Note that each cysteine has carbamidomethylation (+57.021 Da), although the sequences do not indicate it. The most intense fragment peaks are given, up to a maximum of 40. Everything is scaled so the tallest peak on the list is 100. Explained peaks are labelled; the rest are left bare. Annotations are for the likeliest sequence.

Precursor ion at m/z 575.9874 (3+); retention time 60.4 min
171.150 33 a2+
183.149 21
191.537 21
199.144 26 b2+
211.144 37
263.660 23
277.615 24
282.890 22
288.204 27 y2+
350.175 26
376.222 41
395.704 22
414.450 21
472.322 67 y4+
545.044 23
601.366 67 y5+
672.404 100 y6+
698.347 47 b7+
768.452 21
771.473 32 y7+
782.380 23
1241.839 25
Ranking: {"VVGQDQAVSAVAEAILR": "strong, 90%"}
Molecular formula: C74H128N22O25 | Error: -1.0 ppm | Share of listed intensity explained: 53% | Cleavages seen: 7 of 16 | Observed mass: 1724.940 Da

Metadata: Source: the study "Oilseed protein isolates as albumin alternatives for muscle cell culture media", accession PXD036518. Conditions of this sample: organism: Brassica napus; material: rapeseed protein isolate; extract: alkaline extraction, acid precipitation, soluble at pH 7.2, ultrafiltration 3 kDa. Peptides were generated by digestion with trypsin. Acquisition details: instrument Orbitrap Exploris 480, fragmentation HCD.